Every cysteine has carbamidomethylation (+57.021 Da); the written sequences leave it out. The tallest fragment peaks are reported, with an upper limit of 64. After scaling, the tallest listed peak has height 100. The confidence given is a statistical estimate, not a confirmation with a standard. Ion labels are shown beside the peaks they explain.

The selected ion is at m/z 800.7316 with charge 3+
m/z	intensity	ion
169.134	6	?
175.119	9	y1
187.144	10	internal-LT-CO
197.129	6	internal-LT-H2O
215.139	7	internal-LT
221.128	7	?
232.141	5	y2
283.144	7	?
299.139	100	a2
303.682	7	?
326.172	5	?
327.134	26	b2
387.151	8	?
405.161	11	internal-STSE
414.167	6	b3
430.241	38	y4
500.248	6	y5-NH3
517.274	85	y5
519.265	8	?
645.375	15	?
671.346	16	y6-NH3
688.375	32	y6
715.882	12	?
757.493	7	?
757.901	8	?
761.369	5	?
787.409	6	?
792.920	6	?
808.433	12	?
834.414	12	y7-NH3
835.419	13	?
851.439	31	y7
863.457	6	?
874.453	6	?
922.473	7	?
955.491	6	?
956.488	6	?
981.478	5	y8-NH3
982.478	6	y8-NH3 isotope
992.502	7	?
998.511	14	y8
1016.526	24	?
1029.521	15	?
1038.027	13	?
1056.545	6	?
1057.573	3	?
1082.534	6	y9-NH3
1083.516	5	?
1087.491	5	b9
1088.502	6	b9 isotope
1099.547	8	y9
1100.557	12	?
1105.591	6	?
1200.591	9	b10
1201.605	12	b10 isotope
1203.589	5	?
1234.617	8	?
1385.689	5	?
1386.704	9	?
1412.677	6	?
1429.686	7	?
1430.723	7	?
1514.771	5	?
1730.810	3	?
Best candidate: YYSTSEIKDLTTFYK(+43.01)SPTGR, probability 0.90
Modifications: carbamylation on K15; Elemental formula: C108H162N26O36; Precursor error: +3.5 ppm; Intensity explained: 61%; Backbone bonds with an ion: 12 of 19; Precursor neutral mass: 2399.173 Da; Stretches of unproven order: T4-D9, P17-T18

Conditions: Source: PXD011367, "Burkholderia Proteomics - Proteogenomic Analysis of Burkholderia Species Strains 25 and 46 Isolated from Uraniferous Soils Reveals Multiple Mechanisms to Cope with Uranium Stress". The specimen is from Burkholderia sp. H5.7(2011). Two Burkholderia strains isolated from uranium-contaminated soil were grown in microcosms with or without uranyl nitrate to study how they cope with uranium stress. Cell proteomes from treated and untreated cultures at day 1, the time of maximum uranium depletion, were compared by label-free shotgun proteomics alongside genome sequencing. Recorded for this sample: strain: SRS-46; genome: SAMN08567954; material: cells; treatment: uranyl nitrate; dose: 1000 µM uranium; time: 1 day; medium: 4 M medium with 0.04% yeast extract. Protein digestion was performed with trypsin. Note that the instrument was Q Exactive.